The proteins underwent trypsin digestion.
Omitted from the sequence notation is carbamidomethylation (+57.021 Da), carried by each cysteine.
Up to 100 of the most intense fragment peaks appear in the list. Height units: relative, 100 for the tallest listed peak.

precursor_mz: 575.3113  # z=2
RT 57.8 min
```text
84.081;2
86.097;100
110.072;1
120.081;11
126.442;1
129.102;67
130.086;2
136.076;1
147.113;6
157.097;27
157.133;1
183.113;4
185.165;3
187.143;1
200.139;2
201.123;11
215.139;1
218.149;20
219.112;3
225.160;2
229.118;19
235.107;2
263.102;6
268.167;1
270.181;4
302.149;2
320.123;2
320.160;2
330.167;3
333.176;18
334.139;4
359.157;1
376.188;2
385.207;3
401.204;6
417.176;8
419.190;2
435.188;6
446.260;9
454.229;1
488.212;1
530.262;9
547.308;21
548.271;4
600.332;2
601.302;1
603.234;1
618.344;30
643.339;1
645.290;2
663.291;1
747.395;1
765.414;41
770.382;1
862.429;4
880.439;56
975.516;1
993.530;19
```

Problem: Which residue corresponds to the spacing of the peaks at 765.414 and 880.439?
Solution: Observed 115.025, residue mass 115.027, matched to asparagine (N) with deamidation.

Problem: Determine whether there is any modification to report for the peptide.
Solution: Yes - deamidation on N4.

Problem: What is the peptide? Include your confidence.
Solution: GVIN(deam)FATIDAK
Certainty: 99%

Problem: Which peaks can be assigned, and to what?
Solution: {"147.11": "y1 +K", "218.15": "y2 +A", "333.18": "y3 +D", "446.26": "y4 +I", "547.31": "y5 +T", "618.34": "y6 +A", "765.41": "y7 +F", "880.44": "y8 +N(deam)", "993.53": "y9 +I", "157.10": "b2 +GV", "270.18": "b3 +I", "385.21": "b4 +N(deam)", "130.09": "y1-17", "200.14": "y2-18", "201.12": "y2-17", "600.33": "y6-18", "862.43": "y8-18", "975.52": "y9-18", "129.10": "a2", "187.14": "int(TI-28)", "215.14": "int(TI)", "219.11": "int(FA)", "229.12": "int(IN(deam))", "235.11": "int(N(deam)F-28)", "263.10": "int(N(deam)F)", "302.15": "int(FAT-18)", "320.16": "int(FAT)", "330.17": "int(TID)", "334.14": "int(N(deam)FA)", "376.19": "int(IN(deam)F)", "401.20": "int(ATID)", "435.19": "int(N(deam)FAT)", "84.08": "imm. K-17", "86.10": "imm. L/I", "120.08": "imm. F"}